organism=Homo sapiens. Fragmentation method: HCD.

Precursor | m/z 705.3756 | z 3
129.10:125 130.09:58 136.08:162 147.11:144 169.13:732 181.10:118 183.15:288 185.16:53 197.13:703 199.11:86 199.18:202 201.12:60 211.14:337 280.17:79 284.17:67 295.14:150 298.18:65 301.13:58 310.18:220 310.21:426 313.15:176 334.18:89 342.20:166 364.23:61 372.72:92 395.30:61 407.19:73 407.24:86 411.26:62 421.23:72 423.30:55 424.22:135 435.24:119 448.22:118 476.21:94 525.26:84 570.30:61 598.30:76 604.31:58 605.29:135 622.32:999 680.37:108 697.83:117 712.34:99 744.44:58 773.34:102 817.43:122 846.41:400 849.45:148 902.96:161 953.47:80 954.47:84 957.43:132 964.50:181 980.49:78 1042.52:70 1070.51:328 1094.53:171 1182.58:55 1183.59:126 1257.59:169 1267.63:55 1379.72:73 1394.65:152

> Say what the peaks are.
147.11 y1 +K, 310.18 y2 +Y, 424.22 y3 +N, 525.26 y4 +T, 622.32 y5 +P, 849.45 y8 +GGI, 980.49 y9 +M, 1094.53 y10 +N, 1257.59 y11 +Y, 1394.65 y12 +H, 697.83 y12++, 846.41 y15++ +PTV, 902.96 y16++ +L, 211.14 b2 +IP, 310.21 b3 +V, 423.30 b4 +L, 1379.72 b13, 129.10 y1-H2O, 130.09 y1-NH3, 407.19 y3-NH3, 604.31 y5-H2O, 605.29 y5-NH3, 183.15 a2, 395.30 a4, 169.13 int. PV-CO, 181.10 int. PT-H2O, 197.13 int. PV, 199.11 int. PT, 201.12 int. TV, 280.17 int. PTV-H2O, 295.14 int. PTN-H2O, 298.18 int. PTV, 301.13 int. HY, 313.15 int. PTN, 411.26 int. VLPT, 435.24 int. PTVH, 476.21 int. PTNY, 598.30 int. PTVHY, 712.34 int. PTVHYN, 136.08 immonium Y

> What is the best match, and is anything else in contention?
IPVLPTVHYNMGGIPTNYK [99%]

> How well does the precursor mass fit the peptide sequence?
The error is +0.9 ppm relative to the theoretical m/z of 705.3750.